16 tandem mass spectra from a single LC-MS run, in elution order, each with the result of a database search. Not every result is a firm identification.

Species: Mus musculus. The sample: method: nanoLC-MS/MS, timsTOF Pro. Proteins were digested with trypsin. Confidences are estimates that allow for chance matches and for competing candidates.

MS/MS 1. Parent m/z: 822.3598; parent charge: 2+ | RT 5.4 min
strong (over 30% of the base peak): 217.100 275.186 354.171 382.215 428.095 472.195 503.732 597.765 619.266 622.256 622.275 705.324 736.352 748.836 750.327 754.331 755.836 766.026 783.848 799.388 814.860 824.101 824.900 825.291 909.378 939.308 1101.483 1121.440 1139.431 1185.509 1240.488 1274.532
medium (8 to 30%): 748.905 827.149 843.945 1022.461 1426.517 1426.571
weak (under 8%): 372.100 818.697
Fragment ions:
mz,ion
909.378,y8
705.324,y12^2
748.836,y13^2
622.256,b5
217.100,b2-H2O
1185.509,y10
1121.440,b10-H2O
1240.488,b11
1022.461,y9
1426.571,b12
Best hit: FSHSYLSDSDTE[+57.0215]AK
Conf.: 35%
Other contenders: FSHSYLSDSD[+57.0215]TEAK [15%]; FSHSYLSD[+57.0215]SDTEAK [15%]

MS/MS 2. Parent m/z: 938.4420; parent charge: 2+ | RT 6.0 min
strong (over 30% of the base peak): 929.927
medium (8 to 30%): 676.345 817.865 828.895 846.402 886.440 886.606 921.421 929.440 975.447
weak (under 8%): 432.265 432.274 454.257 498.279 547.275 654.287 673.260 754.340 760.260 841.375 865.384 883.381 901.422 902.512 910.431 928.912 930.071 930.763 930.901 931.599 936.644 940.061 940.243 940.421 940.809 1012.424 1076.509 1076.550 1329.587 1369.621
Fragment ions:
mz,ion
929.927,precursor-NH3^2
929.440,precursor-H2O^2
817.865,y12^2
1012.424,b8-H2O
1076.509,y8
865.384,b13^2
883.381,b7-H2O
547.275,y4
1329.587,b10
901.422,b7
654.287,b5-NH3
432.265,y3
Best hit: QLHEYETELE[+57.0215]DERK
Conf.: 25%
Other contenders: QLHEYETE[+57.0215]LEDERK [10%]

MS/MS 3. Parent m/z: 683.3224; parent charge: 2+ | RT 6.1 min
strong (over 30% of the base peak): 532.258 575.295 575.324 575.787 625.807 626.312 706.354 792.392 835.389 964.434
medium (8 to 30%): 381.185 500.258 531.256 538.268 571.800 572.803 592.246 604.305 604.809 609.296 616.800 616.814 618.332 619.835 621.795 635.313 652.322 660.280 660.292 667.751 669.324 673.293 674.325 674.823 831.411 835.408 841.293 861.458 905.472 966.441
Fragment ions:
mz,ion
964.434,y8
706.354,y6
575.324,y5
835.389,y7
625.807,y10^2
616.800,y10-H2O^2
674.325,precursor-H2O^2
660.280,b5
Best hit: DTK[+57.0215]EEMSELAR
Conf.: 60%
Other contenders: D[+57.0215]TKEEMSELAR [10%]

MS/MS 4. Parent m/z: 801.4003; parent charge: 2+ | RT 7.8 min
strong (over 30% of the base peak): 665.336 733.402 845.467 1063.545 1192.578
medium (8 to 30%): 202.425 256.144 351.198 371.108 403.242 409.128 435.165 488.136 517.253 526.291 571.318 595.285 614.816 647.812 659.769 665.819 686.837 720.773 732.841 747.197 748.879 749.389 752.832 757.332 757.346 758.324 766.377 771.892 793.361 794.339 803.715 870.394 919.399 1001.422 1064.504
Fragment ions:
mz,ion
665.336,y11^2
1192.578,y10
845.467,y7
1063.545,y9
757.332,b6
Best hit: [+57.0215]-SKHESMISELEVR
Conf.: 30%
Other contenders: SK[+57.0215]HESMISELEVR [5%]

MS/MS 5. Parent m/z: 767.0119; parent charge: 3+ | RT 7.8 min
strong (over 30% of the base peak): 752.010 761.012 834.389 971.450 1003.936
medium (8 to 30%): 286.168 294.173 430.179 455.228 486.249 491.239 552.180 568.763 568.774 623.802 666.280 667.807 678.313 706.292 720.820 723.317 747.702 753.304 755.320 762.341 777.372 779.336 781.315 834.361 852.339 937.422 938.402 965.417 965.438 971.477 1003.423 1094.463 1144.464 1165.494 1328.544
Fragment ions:
mz,ion
834.389,y7
971.450,y8
761.012,precursor-H2O^3
852.339,b7
1165.494,b10
667.807,y11^2
965.438,b8
781.315,b6
937.422,y16-NH3^2
1003.423,y17^2
777.372,y6
1094.463,b9
753.304,b13-NH3^2
666.280,b5
Best hit: [+57.0215]-HVDQEDAIEAYHGVC[+57.0215]QTNR
Conf.: 35%
Other contenders: H[+57.0215]VDQEDAIEAYHGVC[+57.0215]QTNR [25%]; HVD[+57.0215]QEDAIEAYHGVC[+57.0215]QTNR [5%]

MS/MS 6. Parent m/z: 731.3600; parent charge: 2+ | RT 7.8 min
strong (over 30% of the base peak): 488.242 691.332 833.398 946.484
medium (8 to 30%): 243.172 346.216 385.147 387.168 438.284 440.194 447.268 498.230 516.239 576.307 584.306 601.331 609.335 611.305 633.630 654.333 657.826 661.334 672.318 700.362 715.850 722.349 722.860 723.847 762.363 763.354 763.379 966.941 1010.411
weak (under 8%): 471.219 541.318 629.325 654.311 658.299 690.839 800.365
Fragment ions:
mz,ion
833.398,y8
946.484,y9
691.332,y6
488.242,a5
762.363,y7
498.230,b5-H2O
385.147,b4-H2O
700.362,b7
722.860,precursor-NH3^2
516.239,b5
611.305,b6-H2O
576.307,y5
722.349,precursor-H2O^2
629.325,b6
Best hit: AEDSLLAADE[+57.0215]TAAK
Conf.: 15%
Other contenders: AEDSLLAADETAAK[+57.0215] [10%]

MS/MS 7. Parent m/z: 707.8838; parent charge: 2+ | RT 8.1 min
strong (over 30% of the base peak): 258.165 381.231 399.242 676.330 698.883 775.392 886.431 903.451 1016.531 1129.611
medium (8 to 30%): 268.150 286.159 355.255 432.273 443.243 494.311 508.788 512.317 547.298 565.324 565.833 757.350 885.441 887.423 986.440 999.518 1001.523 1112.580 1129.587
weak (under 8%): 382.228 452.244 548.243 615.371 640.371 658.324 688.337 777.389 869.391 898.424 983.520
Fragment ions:
mz,ion
903.451,y7
698.883,precursor-H2O^2
1016.531,y8
775.392,y6
676.330,y5
1129.611,y9
886.431,y7-NH3
885.441,y7-H2O
565.324,y9^2
1112.580,y9-NH3
512.317,b4
999.518,y8-NH3
658.324,y5-H2O
640.371,b5
983.520,b8
Best hit: [+57.0215]-EVLLQVEDERK
Conf.: 65%
Other contenders: E[+57.0215]VLLQVEDERK [5%]

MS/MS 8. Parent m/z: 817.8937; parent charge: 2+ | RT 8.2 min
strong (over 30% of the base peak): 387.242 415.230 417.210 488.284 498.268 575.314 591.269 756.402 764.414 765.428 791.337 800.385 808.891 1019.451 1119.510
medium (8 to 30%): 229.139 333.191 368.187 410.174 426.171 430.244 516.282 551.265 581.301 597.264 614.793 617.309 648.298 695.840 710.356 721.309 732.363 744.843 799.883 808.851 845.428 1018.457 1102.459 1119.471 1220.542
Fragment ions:
mz,ion
791.337,y6
808.891,precursor-H2O^2
1119.510,y9
591.269,y4
617.309,b6
1220.542,y10
1018.457,y8
Best hit: VSDLTTNLAEEE[+57.0215]EK
Conf.: 10%
Other contenders: VSDLTTNLAEE[+57.0215]EEK [10%]; VSDLTTNLAEEEE[+57.0215]K [10%]

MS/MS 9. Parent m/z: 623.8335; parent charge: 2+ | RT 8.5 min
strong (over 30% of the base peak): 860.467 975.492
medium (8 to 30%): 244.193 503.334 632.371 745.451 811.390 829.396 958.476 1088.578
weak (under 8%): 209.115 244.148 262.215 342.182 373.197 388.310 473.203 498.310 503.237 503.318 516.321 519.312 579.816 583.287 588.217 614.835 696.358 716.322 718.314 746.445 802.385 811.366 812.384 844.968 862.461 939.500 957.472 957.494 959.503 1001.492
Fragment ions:
mz,ion
975.492,y8
860.467,y7
958.476,y8-NH3
745.451,y6
1088.578,y9
632.371,y5
957.494,y8-H2O
503.318,y4
614.835,precursor-H2O^2
Best hit: [+57.0215]-TIDDLEDKLK
Conf.: 75%

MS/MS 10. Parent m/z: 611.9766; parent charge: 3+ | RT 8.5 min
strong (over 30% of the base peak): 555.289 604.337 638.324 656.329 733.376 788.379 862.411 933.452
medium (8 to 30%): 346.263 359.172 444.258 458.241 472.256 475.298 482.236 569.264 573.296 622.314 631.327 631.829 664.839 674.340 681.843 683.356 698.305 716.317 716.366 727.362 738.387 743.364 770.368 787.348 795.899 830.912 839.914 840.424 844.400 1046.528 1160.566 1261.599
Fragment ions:
mz,ion
862.411,y7
933.452,y8
733.376,y6
604.337,y5
656.329,b6-H2O
788.379,b7
573.296,b5
1046.528,y9
770.368,b7-H2O
844.400,b15^2
795.899,y14^2
681.843,y12^2
1160.566,y10
674.340,b6
631.829,y11^2 13C
738.387,y13^2
830.912,y15-NH3^2
631.327,y11^2
622.314,y11-H2O^2
Best hit: [+57.0215]-VSDLTTNLAEEEEKAK
Conf.: 75%

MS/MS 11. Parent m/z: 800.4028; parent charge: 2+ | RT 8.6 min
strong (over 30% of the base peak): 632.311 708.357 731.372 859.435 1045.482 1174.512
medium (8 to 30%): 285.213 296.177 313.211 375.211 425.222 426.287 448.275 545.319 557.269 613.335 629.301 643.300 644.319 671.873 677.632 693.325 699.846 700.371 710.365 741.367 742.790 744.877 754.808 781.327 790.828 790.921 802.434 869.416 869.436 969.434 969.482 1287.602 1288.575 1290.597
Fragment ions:
mz,ion
632.311,y5
731.372,y6
1174.512,y9
1045.482,y8
859.435,y7
869.436,b7
644.319,y10^2
1287.602,y10
741.367,b6
Best hit: IAQLEE[+57.0215]QVEQEAR
Conf.: 75%

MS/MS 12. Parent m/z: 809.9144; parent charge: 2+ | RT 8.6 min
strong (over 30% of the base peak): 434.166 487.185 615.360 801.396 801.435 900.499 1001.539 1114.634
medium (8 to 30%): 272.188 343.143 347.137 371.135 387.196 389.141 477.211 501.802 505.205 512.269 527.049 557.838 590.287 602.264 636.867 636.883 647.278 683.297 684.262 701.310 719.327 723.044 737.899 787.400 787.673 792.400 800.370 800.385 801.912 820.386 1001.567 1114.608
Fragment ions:
mz,ion
801.435,y7
1001.539,y9
487.185,b5-H2O
801.396,precursor-NH3^2
615.360,y6
900.499,y8
1114.634,y10
800.385,b8-H2O
719.327,b7
701.310,b7-H2O
636.867,y12^2
Best hit: SSD[+57.0215]SALTVWGTGKPR
Conf.: 20%
Other contenders: [+57.0215]-SSDSALTVWGTGKPR [15%]

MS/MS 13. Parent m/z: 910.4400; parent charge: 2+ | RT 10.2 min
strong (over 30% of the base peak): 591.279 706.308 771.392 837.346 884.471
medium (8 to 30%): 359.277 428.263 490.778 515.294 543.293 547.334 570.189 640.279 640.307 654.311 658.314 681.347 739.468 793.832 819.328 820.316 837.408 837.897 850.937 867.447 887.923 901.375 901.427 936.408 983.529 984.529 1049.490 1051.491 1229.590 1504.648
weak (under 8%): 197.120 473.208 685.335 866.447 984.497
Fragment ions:
mz,ion
837.346,y7
591.279,y5
884.471,b7
706.308,y6
771.392,b6
936.408,y8
658.314,b5
1049.490,y9
820.316,y7-NH3
984.529,b8 13C
983.529,b8
1229.590,b10
1504.648,y13-NH3
901.427,precursor-H2O^2
819.328,y7-H2O
867.447,b7-NH3
866.447,b7-H2O
Best hit: [+57.0215]-KLEDDILVMDDQNSK
Conf.: 15%
Other contenders: KLED[+57.0215]DILVMDDQNSK [5%]; KLEDD[+57.0215]ILVMDDQNSK [5%]; KLE[+57.0215]DDILVMDDQNSK [5%]

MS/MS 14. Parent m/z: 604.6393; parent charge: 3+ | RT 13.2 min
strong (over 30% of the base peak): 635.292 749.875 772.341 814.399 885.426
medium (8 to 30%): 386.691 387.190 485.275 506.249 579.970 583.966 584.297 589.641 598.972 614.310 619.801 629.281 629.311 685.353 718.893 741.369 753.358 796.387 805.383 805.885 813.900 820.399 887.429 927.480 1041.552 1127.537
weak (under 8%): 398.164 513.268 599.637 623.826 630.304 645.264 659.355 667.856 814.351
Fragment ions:
mz,ion
772.341,y6
635.292,y5
885.426,y7
814.399,b6
749.875,y12^2
805.885,y13-NH3^2 13C
1127.537,y9
685.353,b5
619.801,y10-H2O^2
927.480,b7
805.383,y13-NH3^2
598.972,precursor-NH3^3
813.900,y13^2
506.249,y4
796.387,b6-H2O
Best hit: [+57.0215]-KQELEEILHEMEAR
Conf.: 65%
Other contenders: K[+57.0215]QELEEILHEMEAR [20%]

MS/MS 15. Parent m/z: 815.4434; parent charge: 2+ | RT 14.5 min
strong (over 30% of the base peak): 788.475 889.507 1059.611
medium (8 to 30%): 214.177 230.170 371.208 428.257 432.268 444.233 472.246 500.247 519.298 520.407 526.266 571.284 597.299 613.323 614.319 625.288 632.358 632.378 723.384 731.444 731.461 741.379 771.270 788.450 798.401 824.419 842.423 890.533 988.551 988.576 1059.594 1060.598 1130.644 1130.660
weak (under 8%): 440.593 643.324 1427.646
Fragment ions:
mz,ion
889.507,y9
1059.611,y11
788.475,y8
519.298,y5
988.576,y10
741.379,b7
1130.660,y12
632.378,y6
731.444,y7
824.419,b8-H2O
842.423,b8
Best hit: [+57.0215]-ALEEAAVTGVLSLSGR
Conf.: 45%
Other contenders: ALE[+57.0215]EAAVTGVLSLSGR [15%]; ALEE[+57.0215]AAVTGVLSLSGR [15%]

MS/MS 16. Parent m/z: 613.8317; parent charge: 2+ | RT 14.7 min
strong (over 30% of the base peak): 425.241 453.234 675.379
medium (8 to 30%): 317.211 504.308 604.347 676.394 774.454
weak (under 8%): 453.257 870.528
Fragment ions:
mz,ion
675.379,y6
774.454,y7
604.347,y5
Best hit: LN[+0.9840]HSVAKETAR
Conf.: 50%